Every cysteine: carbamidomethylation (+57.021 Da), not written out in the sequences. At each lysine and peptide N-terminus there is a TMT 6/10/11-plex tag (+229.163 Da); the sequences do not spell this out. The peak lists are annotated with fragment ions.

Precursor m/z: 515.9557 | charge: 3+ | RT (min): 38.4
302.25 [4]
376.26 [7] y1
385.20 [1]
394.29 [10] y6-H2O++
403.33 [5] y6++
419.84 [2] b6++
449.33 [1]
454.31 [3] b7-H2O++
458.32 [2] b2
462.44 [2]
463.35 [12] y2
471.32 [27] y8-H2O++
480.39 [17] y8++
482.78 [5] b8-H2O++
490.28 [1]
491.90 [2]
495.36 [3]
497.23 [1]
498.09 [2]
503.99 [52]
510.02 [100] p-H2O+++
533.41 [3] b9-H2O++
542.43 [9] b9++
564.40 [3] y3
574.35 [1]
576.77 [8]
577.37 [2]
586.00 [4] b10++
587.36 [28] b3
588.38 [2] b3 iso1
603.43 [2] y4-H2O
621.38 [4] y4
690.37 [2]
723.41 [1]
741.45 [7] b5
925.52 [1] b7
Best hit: DLEPGPSGTSK (prob. 0.99)
Mods: only the fixed ones | Theoretical neutral mass: 1544.8452 Da | Precursor mass error: +0.1 ppm | Matched intensity: 75% | Bond coverage: 8 of 10 | Protein match: Symplekin (SYMPK, Q92797) | Observed mass: 1544.845 Da | Residues whose order the peaks leave open: D1-L2, P4-G5

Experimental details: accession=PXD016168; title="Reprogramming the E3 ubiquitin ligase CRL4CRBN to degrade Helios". The sample material stems from Homo sapiens. The digestion used trypsin. The measurements used Orbitrap Fusion Lumos as the mass spectrometer and CID for fragmentation. The fragment scans are low resolution (about ±0.5 m/z).